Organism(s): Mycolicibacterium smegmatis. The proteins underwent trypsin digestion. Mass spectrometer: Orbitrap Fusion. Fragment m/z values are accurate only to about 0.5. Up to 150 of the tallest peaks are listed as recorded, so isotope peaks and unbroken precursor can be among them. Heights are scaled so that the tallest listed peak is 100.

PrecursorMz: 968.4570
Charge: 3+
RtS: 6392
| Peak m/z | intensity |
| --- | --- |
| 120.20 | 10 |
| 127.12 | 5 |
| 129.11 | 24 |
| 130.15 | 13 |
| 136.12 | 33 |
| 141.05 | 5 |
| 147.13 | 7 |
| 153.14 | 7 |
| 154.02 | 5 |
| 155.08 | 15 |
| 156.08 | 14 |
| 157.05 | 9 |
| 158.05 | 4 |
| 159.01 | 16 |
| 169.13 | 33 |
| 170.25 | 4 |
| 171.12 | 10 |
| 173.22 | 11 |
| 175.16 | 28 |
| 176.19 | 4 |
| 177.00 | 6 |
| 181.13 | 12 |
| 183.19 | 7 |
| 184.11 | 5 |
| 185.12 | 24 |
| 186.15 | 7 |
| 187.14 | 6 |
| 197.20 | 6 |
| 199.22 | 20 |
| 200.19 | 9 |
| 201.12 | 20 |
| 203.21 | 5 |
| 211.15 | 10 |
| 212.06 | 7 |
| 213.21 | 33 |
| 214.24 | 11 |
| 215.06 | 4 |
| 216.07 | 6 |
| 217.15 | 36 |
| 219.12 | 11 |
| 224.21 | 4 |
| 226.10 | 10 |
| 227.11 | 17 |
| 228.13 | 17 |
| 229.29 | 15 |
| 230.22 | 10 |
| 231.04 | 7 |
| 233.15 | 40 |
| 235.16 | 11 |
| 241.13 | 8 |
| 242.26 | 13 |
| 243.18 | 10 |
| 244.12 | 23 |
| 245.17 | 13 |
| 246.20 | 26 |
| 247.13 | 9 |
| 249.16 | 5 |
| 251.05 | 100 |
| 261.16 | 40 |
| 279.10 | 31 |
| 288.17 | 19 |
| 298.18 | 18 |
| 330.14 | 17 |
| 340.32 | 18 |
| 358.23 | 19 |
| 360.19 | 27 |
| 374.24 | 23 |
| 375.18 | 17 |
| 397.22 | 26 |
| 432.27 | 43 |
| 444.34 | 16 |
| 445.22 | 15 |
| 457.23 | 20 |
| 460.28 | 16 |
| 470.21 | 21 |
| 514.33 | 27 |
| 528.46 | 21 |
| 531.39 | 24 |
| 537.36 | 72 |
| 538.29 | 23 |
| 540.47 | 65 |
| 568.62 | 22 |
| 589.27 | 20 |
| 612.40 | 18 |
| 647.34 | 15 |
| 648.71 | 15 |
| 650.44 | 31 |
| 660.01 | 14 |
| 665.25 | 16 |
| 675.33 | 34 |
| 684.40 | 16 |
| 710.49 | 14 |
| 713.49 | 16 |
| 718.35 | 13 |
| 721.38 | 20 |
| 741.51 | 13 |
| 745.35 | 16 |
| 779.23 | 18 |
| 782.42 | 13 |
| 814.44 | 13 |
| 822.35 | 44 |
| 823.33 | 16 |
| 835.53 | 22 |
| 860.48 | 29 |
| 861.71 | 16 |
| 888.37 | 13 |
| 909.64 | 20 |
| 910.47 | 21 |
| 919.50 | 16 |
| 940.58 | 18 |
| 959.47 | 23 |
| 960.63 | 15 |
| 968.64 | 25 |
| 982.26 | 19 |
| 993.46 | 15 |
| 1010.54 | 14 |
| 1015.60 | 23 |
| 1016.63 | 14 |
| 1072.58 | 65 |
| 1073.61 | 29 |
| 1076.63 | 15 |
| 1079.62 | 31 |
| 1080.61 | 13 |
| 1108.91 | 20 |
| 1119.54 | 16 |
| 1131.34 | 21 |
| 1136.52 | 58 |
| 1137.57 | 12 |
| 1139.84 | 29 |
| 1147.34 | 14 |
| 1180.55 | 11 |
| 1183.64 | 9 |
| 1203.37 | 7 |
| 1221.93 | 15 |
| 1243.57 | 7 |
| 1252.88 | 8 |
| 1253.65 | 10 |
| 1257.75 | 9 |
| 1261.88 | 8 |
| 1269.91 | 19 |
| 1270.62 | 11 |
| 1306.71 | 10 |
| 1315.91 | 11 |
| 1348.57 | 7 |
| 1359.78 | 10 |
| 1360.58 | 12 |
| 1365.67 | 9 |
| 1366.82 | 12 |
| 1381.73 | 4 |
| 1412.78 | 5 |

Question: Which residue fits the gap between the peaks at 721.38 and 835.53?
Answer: The interval measures 114.15 and matches asparagine (N), residue mass 114.04.

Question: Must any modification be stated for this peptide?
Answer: Modified: yes (oxidation on M13 and oxidation on M18).

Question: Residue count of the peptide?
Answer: A total of 25 residues.

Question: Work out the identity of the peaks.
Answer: {"175.16": "y1", "246.20": "y2", "374.24": "y3", "537.36": "y4", "650.44": "y5", "721.38": "y6", "835.53": "y7", "1079.62": "y9", "540.47": "y9²⁺", "1136.52": "y10", "1306.71": "y12", "457.23": "b4", "1119.54": "y10-NH3", "217.15": "a2", "919.50": "b7 or y17²⁺", "120.20": "imm F", "136.12": "imm Y", "538.29": "y4+i", "1080.61": "y9+i", "1137.57": "y10+i"}

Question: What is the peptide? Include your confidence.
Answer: LMPDFWEFPTVSM(ox)GLGPM(ox)NAIYQAR - 95%

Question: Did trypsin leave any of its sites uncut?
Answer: No missed cleavages.

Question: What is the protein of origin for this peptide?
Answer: Pyruvate dehydrogenase E1 component (aceE, A0R0B0), residues 212 to 236.

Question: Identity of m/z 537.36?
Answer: The m/z 537.36 peak is y4, meaning the last 4 residues (YQAR), charge 1+.